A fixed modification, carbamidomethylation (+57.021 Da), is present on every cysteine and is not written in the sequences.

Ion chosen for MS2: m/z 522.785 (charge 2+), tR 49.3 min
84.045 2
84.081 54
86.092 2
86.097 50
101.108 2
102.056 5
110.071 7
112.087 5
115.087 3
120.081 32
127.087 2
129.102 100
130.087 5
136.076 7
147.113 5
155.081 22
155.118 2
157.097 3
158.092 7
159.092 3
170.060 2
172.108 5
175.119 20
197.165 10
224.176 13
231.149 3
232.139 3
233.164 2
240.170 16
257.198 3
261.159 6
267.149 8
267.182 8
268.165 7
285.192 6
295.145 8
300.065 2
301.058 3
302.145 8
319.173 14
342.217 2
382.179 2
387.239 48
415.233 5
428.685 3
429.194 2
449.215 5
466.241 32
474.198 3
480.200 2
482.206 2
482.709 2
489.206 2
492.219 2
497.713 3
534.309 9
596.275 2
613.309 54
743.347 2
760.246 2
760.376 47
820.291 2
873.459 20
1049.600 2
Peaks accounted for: 175.119 (y1), 232.139 (y2), 319.173 (y3), 466.241 (y4), 613.309 (y5), 760.376 (y6), 873.459 (y7), 172.108 (b1), 285.192 (b2), 158.092 (y1-NH3), 302.145 (y3-NH3), 449.215 (y4-NH3), 743.347 (y6-NH3), 267.182 (b2-H2O), 268.165 (b2-NH3), 415.233 (b3-NH3), 257.198 (a2), 233.164 (int LF-CO), 261.159 (int LF), 267.149 (int FF-CO), 295.145 (int FF), 382.179 (int FFS), 84.081 (K-NH3 immonium), 86.097 (L/I immonium), 101.108 (K immonium), 112.087 (R-NH3 immonium), 120.081 (F immonium)
Top hit: [Carbamyl]-KLFFFSGR
Certainty: 0.99
Also possible: none
Mods: carbamylation on the N-terminus
Intensity explained: 57%
Species: Homo sapiens
Measured neutral mass: 1043.555 Da
Residues whose order the peaks leave open: none

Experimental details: Organism: Homo sapiens. The sample: material: lung tissue; clinical group: lung squamous cell carcinoma tumor; method: label-free LC-MS/MS, Q Exactive, basic reversed-phase fractionation; fraction: bRPLC fraction 02. Proteins were subjected to digestion with trypsin. Fragmentation by HCD.